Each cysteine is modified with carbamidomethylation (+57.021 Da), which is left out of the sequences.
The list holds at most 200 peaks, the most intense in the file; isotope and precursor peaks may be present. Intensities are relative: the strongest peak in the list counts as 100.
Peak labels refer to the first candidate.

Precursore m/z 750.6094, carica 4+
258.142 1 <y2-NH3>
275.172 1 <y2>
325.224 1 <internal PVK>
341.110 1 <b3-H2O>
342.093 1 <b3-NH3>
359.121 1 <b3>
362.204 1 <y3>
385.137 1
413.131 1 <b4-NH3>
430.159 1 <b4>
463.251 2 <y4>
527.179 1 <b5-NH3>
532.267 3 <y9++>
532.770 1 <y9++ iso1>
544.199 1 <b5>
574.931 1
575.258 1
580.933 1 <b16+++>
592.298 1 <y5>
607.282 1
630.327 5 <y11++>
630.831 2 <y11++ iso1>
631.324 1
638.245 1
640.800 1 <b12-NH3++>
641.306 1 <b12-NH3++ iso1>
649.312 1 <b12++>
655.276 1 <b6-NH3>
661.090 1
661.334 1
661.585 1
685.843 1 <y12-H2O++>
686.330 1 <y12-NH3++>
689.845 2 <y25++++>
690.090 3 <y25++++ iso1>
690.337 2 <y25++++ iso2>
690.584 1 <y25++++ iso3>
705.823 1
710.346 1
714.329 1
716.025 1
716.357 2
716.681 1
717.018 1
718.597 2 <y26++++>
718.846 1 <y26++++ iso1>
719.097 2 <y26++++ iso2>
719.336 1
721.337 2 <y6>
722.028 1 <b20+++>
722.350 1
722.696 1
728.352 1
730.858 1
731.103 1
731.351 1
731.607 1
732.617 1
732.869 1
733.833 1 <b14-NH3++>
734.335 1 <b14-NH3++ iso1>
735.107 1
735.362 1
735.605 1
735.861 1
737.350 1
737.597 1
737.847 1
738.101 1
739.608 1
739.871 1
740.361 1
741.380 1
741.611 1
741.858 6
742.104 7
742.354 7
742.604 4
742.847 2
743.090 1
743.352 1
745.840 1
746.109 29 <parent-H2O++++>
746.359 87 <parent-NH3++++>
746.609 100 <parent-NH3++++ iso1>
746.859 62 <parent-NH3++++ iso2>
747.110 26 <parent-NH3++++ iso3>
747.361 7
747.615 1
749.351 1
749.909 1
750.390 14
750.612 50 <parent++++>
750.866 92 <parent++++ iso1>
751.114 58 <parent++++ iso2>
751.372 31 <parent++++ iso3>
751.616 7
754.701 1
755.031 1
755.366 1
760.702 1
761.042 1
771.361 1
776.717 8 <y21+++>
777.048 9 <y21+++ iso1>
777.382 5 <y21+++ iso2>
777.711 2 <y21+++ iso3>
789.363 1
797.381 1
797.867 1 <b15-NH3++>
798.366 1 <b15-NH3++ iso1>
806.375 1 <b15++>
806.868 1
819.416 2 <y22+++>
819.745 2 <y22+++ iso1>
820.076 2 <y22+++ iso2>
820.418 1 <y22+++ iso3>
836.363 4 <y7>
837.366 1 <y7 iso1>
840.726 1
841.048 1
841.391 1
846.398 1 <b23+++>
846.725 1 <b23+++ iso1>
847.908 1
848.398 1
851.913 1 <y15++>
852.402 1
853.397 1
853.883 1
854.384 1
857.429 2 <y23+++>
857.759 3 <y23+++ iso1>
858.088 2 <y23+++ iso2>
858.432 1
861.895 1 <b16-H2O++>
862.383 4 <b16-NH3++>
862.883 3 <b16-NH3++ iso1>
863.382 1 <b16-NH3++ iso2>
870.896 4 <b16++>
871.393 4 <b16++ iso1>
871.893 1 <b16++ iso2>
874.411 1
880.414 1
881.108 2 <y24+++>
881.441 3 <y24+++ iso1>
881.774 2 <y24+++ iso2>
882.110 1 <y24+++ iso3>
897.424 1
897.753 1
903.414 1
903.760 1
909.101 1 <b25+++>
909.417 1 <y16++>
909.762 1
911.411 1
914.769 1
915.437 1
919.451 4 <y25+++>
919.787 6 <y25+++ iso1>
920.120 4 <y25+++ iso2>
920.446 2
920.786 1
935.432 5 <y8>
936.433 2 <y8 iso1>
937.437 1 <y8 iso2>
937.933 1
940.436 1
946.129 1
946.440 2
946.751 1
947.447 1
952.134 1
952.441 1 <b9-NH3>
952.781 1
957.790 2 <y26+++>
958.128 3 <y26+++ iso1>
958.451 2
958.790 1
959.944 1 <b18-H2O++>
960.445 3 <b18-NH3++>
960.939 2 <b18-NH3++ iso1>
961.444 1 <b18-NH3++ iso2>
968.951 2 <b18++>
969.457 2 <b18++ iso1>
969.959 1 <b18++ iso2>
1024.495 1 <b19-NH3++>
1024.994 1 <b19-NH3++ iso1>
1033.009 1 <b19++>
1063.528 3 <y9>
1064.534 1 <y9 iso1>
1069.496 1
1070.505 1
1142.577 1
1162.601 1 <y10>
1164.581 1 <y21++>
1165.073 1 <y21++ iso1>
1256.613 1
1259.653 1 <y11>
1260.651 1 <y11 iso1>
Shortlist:
* QDDANKPSLRGDEGQEPVKVDEETSQK [near certain, 99%]
Formula: C122H199N37O51
Bonds covered: 19 of 26
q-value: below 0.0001
Organism: Myxococcus xanthus
Observed mass: 2998.408 Da
Residues the ladder does not order: P7-G11, E13-Q15, Q26-K27

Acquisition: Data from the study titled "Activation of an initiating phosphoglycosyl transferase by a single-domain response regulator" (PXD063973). Source organism: Myxococcus xanthus DK 1622. Recorded for this sample: strain: DK1622 background; material: cells. Proteins were cut into peptides with trypsin. Data were collected with HCD fragmentation on Orbitrap Exploris 480.